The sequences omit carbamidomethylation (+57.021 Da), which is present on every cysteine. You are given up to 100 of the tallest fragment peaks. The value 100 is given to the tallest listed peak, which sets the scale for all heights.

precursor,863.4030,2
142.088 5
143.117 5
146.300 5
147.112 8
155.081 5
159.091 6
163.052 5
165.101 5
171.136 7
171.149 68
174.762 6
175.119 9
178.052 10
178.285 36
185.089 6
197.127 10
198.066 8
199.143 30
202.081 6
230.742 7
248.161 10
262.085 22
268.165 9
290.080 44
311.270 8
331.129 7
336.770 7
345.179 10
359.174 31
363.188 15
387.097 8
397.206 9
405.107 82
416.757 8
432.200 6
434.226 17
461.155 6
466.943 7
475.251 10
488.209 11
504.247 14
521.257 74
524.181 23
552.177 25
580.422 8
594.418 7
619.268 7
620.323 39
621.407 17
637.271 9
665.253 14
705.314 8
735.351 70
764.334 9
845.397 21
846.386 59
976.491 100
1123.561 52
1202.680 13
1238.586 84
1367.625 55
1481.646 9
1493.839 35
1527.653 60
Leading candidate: VVCEDFLQDVSAS[Formyl]TK (moderate) / VVCEDFLQDVSAST[Formyl]K (very weak)
Same sequence; the site is what is uncertain.
From protein: Poly [ADP-ribose] polymerase (Parp1, Q921K2)
Position in protein: 454-468
Species: Mus musculus
Peak labels under the best match: y9 976.491 | y11 1238.586 | CED internal 405.107 | y5 521.257 | y7 735.351 | a2 171.149 | y13 1527.653 | y8-NH3 846.386 | y12 1367.625 | y10 1123.561 | CE internal 290.080 | y6 620.323 | b3 359.174 | b2 199.143 | CEDF internal 552.177 | CE-CO internal 262.085 | y4 434.226 | y3 363.188 | DFLQ internal 504.247 | y2 248.161 | y3-H2O 345.179 | y13++ 764.334 | CED-H2O internal 387.097 | y1 147.112

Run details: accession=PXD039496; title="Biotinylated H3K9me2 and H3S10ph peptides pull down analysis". The sample is from Mus musculus. Conditions of this sample: strain: EGFP-SSC cell line; material: spermatogonial stem cell lysate; treatment: H3K9me2 peptide bait; time: 48 h differentiation co-culture; extract: biotin-streptavidin peptide pull-down, on-bead digest. Digest: trypsin. Recorded on Orbitrap Fusion Lumos. The software merged each recognised isotope cluster into one peak at charge 1.